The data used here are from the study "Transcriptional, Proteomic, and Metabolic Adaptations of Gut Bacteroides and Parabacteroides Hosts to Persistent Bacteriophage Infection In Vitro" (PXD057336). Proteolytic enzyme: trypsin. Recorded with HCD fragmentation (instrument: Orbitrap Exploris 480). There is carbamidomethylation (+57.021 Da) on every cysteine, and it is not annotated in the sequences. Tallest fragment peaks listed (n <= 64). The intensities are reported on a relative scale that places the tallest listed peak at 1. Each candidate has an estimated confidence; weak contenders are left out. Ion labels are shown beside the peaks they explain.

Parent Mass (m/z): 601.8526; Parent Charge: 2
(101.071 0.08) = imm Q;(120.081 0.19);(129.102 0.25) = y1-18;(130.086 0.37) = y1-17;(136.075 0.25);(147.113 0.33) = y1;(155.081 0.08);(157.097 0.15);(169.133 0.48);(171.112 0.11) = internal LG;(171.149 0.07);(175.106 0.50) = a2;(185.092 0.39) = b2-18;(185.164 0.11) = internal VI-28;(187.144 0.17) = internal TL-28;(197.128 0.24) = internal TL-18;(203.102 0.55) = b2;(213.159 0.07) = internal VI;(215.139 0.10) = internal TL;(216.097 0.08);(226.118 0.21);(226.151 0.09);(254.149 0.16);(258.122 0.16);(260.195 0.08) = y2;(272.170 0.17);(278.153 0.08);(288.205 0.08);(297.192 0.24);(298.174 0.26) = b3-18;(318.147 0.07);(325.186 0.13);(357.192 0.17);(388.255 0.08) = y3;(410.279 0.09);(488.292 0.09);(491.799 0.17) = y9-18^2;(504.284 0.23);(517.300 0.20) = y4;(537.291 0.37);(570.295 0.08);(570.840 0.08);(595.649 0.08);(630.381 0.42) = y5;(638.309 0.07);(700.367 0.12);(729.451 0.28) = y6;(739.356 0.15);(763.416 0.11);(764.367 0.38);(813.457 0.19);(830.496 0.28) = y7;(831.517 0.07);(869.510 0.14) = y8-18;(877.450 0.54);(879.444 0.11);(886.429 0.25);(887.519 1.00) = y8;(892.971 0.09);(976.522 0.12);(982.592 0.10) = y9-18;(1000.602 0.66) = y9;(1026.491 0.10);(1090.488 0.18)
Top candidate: TTLGTVIEQIK
Confidence: 99%
Mass error: -1.0 ppm
Intensity explained: 52%
Backbone bonds with an ion: 9 of 10
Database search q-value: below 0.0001
Precursor neutral mass: 1201.691 Da
Order not fixed by the main ion series: none
Looks chimeric with: AGPVLMEPIM(ox)K, charge 2, m/z 601.32; its peaks: b3 226.118, b4 325.186, y4 504.284, y6 764.367, y7 877.450, y8 976.522